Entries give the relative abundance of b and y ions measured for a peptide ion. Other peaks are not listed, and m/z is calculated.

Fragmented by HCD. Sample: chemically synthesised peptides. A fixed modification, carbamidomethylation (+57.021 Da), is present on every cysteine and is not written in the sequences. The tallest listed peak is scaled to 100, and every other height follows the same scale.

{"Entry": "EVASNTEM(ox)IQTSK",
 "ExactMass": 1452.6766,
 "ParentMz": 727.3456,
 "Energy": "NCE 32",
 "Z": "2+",
 "mass": [147.113, 229.118, 234.145, 300.155, 335.193, 463.251, 576.335, 723.371, 852.413, 953.461, 1067.504, 1154.536, 1225.573],
 "rel": [20, 91, 60, 14, 100, 70, 56, 47, 80, 75, 37, 71, 93],
 "label": ["y1", "b2", "y2", "b3", "y3", "y4", "y5", "y6", "y7", "y8", "y9", "y10", "y11"]}

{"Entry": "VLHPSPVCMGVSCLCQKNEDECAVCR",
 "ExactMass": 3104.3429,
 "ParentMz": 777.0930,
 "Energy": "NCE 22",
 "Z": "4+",
 "mass": [175.119, 316.182, 333.147, 335.150, 350.219, 365.716, 397.668, 434.218, 445.731, 455.181, 505.255, 511.252, 519.703, 534.303, 539.762, 561.241, 576.724, 589.296, 614.585, 631.356, 632.812, 640.772, 643.595, 665.286, 676.618, 695.625, 704.801, 712.828, 730.425, 733.006, 739.306, 769.370, 771.348, 784.816, 792.649, 794.328, 814.362, 841.358, 849.385, 890.455, 909.355, 919.384, 921.374, 924.407, 964.890, 977.462, 1014.424, 1021.496, 1038.398, 1042.934, 1078.517, 1108.455, 1152.441, 1156.518, 1177.586, 1188.470, 1221.039, 1264.618, 1336.573],
 "rel": [6, 6, 8, 20, 17, 5, 3, 23, 36, 4, 27, 17, 1, 5, 58, 2, 1, 38, 4, 2, 19, 7, 19, 33, 5, 5, 8, 8, 39, 15, 8, 12, 6, 34, 9, 19, 5, 24, 4, 30, 19, 2, 34, 2, 100, 4, 16, 11, 4, 48, 33, 21, 3, 5, 13, 6, 4, 2, 2],
 "label": ["y1", "b6²⁺", "y5²⁺", "y2", "b3", "b7²⁺", "y6²⁺", "y3", "b8²⁺", "y7²⁺", "y4", "b9²⁺", "y8²⁺", "b5", "b10²⁺", "y13³⁺", "y9²⁺", "b11²⁺", "y14³⁺", "b6", "b12²⁺", "y10²⁺", "y15³⁺", "y5", "y16³⁺", "y17³⁺", "y11²⁺", "b13²⁺", "b7", "b19³⁺", "y18³⁺", "b14²⁺", "b20³⁺", "y12²⁺", "y19³⁺", "y6", "b21³⁺", "y13²⁺", "b15²⁺", "b8", "y7", "y23³⁺", "y14²⁺", "b24³⁺", "y15²⁺", "b17²⁺", "y16²⁺", "b9", "y8", "y17²⁺", "b10", "y18²⁺", "y9", "b20²⁺", "b11", "y19²⁺", "b21²⁺", "b12", "b23²⁺"]}

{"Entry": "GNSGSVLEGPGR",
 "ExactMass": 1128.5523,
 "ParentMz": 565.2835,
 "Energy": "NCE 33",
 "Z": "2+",
 "mass": [172.072, 175.119, 232.140, 259.104, 314.674, 316.125, 329.193, 364.208, 386.215, 403.157, 479.751, 502.226, 515.257, 615.310, 628.341, 727.410, 744.352, 814.442, 871.463, 958.495],
 "rel": [29, 4, 2, 11, 2, 2, 12, 1, 87, 2, 1, 2, 64, 1, 100, 38, 1, 25, 36, 32],
 "label": ["b2", "y1", "y2", "b3", "y6²⁺", "b4", "y3", "y7²⁺", "y4", "b5", "y10²⁺", "b6", "y5", "b7", "y6", "y7", "b8", "y8", "y9", "y10"]}

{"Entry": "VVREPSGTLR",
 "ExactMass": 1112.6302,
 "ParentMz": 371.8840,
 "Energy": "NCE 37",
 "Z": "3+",
 "mass": [175.119, 178.126, 195.129, 199.144, 242.648, 288.203, 291.174, 315.682, 355.245, 389.251, 446.272, 458.254, 484.288, 507.788, 533.304, 581.341, 630.357, 668.373, 725.394, 759.400],
 "rel": [88, 2, 1, 6, 6, 26, 2, 6, 29, 16, 68, 48, 46, 100, 50, 3, 62, 1, 2, 21],
 "label": ["y1", "b3²⁺", "y3²⁺", "b2", "b4²⁺", "y2", "b5²⁺", "y6²⁺", "b3", "y3", "y4", "y8²⁺", "b4", "y9²⁺", "y5", "b5", "y6", "b6", "b7", "y7"]}

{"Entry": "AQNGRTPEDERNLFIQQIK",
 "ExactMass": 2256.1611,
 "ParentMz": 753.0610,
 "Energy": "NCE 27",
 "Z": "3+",
 "mass": [147.113, 200.103, 260.197, 388.255, 516.314, 527.268, 580.351, 644.872, 684.816, 702.386, 741.358, 776.466, 814.892, 854.411, 871.434, 935.464, 969.438, 999.493, 1029.540, 1056.035, 1093.569],
 "rel": [12, 3, 8, 3, 2, 2, 4, 100, 3, 3, 8, 3, 15, 3, 27, 27, 53, 40, 3, 17, 2],
 "label": ["y1", "b2", "y2", "y3", "y4", "b5", "y9²⁺", "y10²⁺", "b12²⁺", "y11²⁺", "b13²⁺", "y6", "b14²⁺", "b8", "b15²⁺", "b16²⁺", "b9", "b17²⁺", "y17²⁺", "b18²⁺", "y18²⁺"]}

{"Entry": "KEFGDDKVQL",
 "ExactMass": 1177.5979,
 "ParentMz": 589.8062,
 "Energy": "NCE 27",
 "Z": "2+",
 "mass": [132.102, 258.145, 260.160, 359.229, 405.213, 410.695, 460.230, 461.237, 462.235, 487.324, 524.259, 525.759, 577.262, 602.351, 692.289, 717.378, 774.399, 820.384, 919.452, 921.468, 1047.510, 1050.510],
 "rel": [6, 22, 57, 11, 24, 2, 14, 2, 5, 14, 82, 1, 26, 26, 39, 8, 34, 36, 78, 100, 3, 58],
 "label": ["y1", "b2", "y2", "y3", "b3", "b7²⁺", "b8²⁺", "y8²⁺", "b4", "y4", "b9²⁺", "y9²⁺", "b5", "y5", "b6", "y6", "y7", "b7", "b8", "y8", "b9", "y9"]}

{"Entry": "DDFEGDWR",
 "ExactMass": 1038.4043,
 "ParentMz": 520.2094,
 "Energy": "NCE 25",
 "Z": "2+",
 "mass": [175.119, 231.061, 361.198, 378.130, 405.182, 462.696, 476.225, 507.172, 533.247, 662.289, 679.221, 809.358, 924.385],
 "rel": [4, 36, 47, 21, 42, 1, 5, 8, 100, 80, 1, 48, 2],
 "label": ["y1", "b2", "y2", "b3", "y6²⁺", "y7²⁺", "y3", "b4", "y4", "y5", "b6", "y6", "y7"]}

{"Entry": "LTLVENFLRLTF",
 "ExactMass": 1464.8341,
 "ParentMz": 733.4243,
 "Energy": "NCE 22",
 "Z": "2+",
 "mass": [166.086, 215.139, 267.134, 328.223, 380.218, 427.292, 536.319, 543.819, 556.334, 600.361, 626.358, 649.403, 650.885, 796.472, 817.445, 910.515, 930.529, 1039.557, 1086.631, 1138.625, 1199.715, 1251.710, 1300.762],
 "rel": [32, 38, 49, 20, 19, 33, 38, 86, 17, 43, 18, 25, 100, 17, 7, 32, 6, 68, 35, 33, 34, 17, 7],
 "label": ["y1", "b2", "y2", "b3", "y3", "b4", "y4", "b9²⁺", "b5", "b10²⁺", "y10²⁺", "y5", "b11²⁺", "y6", "b7", "y7", "b8", "y8", "b9", "y9", "b10", "y10", "b11"]}